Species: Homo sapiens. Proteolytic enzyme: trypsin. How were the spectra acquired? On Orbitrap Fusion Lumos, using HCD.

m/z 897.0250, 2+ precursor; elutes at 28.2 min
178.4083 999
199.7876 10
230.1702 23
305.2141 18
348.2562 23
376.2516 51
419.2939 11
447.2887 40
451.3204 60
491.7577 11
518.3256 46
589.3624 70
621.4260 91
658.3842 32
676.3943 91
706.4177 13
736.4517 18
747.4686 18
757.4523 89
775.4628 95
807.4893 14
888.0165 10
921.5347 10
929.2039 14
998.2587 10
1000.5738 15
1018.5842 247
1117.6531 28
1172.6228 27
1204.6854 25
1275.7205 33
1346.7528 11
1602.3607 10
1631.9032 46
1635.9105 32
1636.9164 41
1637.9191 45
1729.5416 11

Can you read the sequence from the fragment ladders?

Precursor at m/z 897.0250 and 2+, hence neutral mass 1792.035 Da.

From the C-terminus, the y series, with water plus one proton (19.018) as its origin:
y1 451.3204: +432.3026 = K(+304.21)
y3 621.4260: +170.1056 = maybe A + V, or G + L/I; order not shown
y4 736.4517: +115.0257 = D
y5 807.4893: +71.0376 = A
y6 921.5347: +114.0454 = N
y7 1018.5842: +97.0495 = P
y8 1117.6531: +99.0689 = V
y9 1204.6854: +87.0323 = S
y10 1275.7205: +71.0351 = A
y11 1346.7528: +71.0323 = A
The gap from the last y ion to the whole peptide (MH+) is 446.29, which corresponds to perhaps A + A, after taking off the terminal +304.21

The b ladder begins at 1.007 (a proton) and is read from the N-terminus:
b1 376.2516: +375.2443 = A with the terminal +304.21
b2 447.2887: +71.0371 = A
b3 518.3256: +71.0369 = A
b4 589.3624: +71.0368 = A
b5 676.3943: +87.0319 = S
b6 775.4628: +99.0685 = V
b ion 1172.6228: +397.1600 = a stretch of undetermined residues
From the last b ion up to MH+ less water: 602.41 = a stretch of undetermined residues

Sequence with mass gaps: [TMTpro]-AAAASVPNAD[170.1056]K[TMTpro].

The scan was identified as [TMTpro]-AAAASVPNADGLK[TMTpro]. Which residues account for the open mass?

The gap of 170.1056 is GL, calculated 170.106.
Whole peptide: calculated 1792.034 Da, measured 1792.035.

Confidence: secure
Marked peaks: {"305.2141": "intact tag", "348.2562": "a1", "376.2516": "b1", "419.2939": "a2", "447.2887": "b2", "451.3204": "y1", "518.3256": "b3", "589.3624": "b4", "621.4260": "y3", "658.3842": "b5-H2O", "676.3943": "b5", "736.4517": "y4", "747.4686": "a6", "757.4523": "b6-H2O", "775.4628": "b6", "807.4893": "y5", "888.0165": "p-H2O²⁺", "921.5347": "y6", "1000.5738": "y7-H2O", "1018.5842": "y7", "1117.6531": "y8", "1172.6228": "b10", "1204.6854": "y9", "1275.7205": "y10", "1346.7528": "y11"}